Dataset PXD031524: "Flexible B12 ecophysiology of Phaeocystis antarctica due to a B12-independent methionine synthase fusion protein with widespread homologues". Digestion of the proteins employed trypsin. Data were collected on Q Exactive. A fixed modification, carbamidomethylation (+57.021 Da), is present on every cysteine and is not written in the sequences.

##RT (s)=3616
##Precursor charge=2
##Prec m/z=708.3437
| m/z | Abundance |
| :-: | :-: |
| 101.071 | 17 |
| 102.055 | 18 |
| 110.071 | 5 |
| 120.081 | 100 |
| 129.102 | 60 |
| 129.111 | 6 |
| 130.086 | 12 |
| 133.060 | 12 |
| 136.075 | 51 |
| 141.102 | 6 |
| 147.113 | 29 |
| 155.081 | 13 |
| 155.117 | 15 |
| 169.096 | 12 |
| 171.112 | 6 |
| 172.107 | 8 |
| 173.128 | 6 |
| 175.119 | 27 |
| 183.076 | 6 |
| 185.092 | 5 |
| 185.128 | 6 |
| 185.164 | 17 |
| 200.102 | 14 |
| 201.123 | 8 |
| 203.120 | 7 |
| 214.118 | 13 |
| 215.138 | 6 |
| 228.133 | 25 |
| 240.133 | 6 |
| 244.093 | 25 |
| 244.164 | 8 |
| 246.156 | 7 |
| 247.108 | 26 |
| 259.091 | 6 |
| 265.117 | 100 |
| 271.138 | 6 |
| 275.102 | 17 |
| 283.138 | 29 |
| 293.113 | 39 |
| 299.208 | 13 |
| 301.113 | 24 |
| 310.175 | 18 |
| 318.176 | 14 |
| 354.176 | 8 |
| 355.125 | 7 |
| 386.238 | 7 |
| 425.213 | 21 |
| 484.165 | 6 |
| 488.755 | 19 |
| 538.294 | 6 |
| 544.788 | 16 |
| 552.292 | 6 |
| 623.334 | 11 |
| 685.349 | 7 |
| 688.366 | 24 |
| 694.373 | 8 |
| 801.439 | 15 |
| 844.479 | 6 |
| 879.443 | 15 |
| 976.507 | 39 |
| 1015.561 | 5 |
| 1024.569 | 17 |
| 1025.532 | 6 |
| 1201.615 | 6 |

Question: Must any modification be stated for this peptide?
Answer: No, none to report.

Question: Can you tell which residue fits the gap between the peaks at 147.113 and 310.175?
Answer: The gap equals 163.062 and corresponds to tyrosine (Y), which has a residue mass of 163.063.

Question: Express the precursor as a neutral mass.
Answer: 1414.673 Da = 2 × (m/z − 1.00728).

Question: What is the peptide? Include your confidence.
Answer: EYFPGQAAIEYK
Assignment confidence: 99%

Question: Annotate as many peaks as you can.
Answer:
  147.113 y1
  310.175 y2
  552.292 y4
  623.334 y5
  694.373 y6
  879.443 y8
  976.507 y9
  488.755 y9^2
  293.113 b2
  129.102 y1-H2O
  130.086 y1-NH3
  275.102 b2-H2O
  102.055 a1
  265.117 a2
  155.081 internal PG
  172.107 internal QA-CO
  185.128 internal AI
  200.102 internal QA
  271.138 internal QAA
  283.138 internal PGQ
  354.176 internal PGQA
  425.213 internal PGQAA
  538.294 internal PGQAAI
  101.071 Imm-Q
  120.081 Imm-F
  136.075 Imm-Y

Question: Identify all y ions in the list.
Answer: y1, y2, y4, y5, y6, y8 and y9.

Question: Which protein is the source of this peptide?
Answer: Xylose isomerase (PANT1444_LOCUS14238, A0A7S0HNJ9), residues 29 to 40.

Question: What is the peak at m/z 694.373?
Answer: The ion y6 gives the peak at m/z 694.373; it corresponds to the last 6 residues (AAIEYK), charge 1+.